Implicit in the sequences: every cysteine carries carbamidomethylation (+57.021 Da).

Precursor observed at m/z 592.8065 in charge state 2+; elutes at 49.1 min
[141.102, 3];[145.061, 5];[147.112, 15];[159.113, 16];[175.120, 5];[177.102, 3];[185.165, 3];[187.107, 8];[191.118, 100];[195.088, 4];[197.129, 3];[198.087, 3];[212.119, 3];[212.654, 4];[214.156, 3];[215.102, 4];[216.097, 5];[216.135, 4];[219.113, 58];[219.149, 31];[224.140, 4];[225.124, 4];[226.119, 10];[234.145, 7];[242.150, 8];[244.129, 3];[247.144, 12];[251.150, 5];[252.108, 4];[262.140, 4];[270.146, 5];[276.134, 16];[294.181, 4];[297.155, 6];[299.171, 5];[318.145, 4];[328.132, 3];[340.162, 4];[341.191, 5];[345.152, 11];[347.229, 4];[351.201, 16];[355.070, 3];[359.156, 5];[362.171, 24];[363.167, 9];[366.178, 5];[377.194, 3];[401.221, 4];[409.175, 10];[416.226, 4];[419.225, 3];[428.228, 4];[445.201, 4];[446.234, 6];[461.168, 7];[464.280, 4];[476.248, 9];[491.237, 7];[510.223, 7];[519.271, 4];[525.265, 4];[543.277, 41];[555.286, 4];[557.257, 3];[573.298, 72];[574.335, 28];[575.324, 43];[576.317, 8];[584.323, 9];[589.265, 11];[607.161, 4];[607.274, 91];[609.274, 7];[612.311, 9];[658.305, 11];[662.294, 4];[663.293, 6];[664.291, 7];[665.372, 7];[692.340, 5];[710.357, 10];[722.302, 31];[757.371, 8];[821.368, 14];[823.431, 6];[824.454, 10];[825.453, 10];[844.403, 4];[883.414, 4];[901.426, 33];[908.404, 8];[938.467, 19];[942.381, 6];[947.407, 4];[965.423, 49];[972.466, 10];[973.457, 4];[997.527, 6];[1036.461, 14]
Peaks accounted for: y1 +K (147.112), y2 +S (234.145), y4 +GQ (419.225), y5 +G (476.248), y6 +P (573.298), y7 +H (710.357), y9 +DL (938.467), y10^2+ +V (519.271), b2 +FV (247.144), b3 +D (362.171), b5 +LH (612.311), y2-H2O (216.135), y6-H2O (555.286), y7-H2O (692.340), a2 (219.149), a5 (584.323), internal PGGQ (340.162), internal DLH (366.178)
Best candidate: FVDLHPGGQSK [0.99]
PTMs: none
Molecular formula: C53H81N15O16
Precursor error: -0.1 ppm
Share of listed intensity explained: 21%
Backbone bonds with an ion: 9 of 10
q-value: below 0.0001
From protein: Sulfite oxidase, mitochondrial (Suox, Q07116)
Protein's organism: Rattus norvegicus
Residues the ladder does not order: G8-Q9
Likely also present: FAGSVDPTM[Oxidation]DK/2 at m/z 592.27, with b2 (219.113), y2 (262.140), b3 (276.134), b4 (363.167), y3 (409.175), y4 (510.223), y5 (607.274), y6 (722.302), y7 (821.368), y8 (908.404), y9 (965.423), y10 (1036.461)

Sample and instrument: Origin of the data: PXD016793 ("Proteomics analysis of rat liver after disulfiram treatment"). The specimen is from Rattus norvegicus. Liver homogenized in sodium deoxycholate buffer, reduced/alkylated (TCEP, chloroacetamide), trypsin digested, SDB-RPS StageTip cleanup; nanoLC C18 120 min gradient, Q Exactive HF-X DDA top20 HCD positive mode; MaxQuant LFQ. Experimental condition: strain: Sprague-Dawley; material: liver; treatment: disulfiram; dose: 100 mg/kg body weight; medium: standard diet; time: 12 weeks. Digestion protease: trypsin. Method used for fragmentation: HCD.